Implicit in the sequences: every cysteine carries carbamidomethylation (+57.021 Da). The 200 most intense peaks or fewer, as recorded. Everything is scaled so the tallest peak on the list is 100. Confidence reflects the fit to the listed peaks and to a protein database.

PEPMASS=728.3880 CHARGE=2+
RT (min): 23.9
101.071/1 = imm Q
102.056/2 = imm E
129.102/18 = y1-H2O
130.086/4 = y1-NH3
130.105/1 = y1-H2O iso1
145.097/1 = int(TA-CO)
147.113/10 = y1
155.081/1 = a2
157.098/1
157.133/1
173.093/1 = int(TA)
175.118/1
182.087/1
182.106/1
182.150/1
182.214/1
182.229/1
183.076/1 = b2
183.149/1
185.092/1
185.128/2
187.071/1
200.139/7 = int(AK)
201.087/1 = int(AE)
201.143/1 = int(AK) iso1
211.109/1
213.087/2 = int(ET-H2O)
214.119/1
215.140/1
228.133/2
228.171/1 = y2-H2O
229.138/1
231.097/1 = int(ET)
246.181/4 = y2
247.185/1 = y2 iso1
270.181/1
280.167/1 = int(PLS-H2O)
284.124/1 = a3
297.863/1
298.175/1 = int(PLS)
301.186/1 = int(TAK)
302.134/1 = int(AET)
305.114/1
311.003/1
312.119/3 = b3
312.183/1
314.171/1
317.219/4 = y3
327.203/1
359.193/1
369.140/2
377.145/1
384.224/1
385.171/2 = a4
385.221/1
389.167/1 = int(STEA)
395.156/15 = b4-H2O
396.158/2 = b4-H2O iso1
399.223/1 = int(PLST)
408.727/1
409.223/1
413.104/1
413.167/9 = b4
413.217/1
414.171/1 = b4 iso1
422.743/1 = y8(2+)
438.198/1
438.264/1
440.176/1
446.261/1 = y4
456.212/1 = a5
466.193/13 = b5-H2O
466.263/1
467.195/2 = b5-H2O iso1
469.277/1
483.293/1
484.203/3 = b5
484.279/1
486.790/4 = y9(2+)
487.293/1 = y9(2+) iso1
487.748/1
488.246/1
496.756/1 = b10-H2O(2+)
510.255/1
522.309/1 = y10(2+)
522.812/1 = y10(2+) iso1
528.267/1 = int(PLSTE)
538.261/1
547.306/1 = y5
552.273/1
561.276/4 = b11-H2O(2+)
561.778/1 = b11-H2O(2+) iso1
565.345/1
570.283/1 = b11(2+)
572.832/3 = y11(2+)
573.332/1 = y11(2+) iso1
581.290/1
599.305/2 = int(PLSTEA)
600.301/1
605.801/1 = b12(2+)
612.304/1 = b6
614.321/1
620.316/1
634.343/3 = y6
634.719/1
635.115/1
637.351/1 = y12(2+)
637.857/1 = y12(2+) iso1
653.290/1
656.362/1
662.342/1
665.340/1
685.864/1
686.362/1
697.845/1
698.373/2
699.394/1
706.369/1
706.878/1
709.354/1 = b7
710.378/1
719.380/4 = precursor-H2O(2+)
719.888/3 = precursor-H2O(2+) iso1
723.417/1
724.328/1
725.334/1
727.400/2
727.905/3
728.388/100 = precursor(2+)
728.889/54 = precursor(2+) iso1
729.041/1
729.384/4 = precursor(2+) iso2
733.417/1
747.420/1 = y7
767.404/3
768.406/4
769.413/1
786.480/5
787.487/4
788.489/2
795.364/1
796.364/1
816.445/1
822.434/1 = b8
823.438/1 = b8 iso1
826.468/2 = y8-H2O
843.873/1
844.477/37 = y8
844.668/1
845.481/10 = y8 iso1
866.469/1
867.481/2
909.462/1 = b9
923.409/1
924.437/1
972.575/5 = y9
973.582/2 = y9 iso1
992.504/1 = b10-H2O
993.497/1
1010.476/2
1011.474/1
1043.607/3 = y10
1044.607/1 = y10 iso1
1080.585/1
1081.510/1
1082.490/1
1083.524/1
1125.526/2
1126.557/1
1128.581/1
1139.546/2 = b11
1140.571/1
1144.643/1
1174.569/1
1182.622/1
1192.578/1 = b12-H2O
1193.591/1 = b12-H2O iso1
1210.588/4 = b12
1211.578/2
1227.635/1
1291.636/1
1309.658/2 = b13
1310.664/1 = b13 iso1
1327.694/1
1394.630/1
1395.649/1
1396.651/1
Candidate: (pyro)-QAETAKPLSTEAVK
Confidence: 99%
PTMs: cyclisation to pyroglutamate on the N-terminus | Calculated monoisotopic mass: 1454.7617 Da | Bonds covered: 12 of 13 | Neutral mass: 1454.761 Da | Stretches of unproven order: Q1-A2

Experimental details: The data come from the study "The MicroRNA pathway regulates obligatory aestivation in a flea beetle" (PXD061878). The sample was sourced from Psylliodes chrysocephalus. The protease used was trypsin. Data were collected with HCD fragmentation on Q Exactive.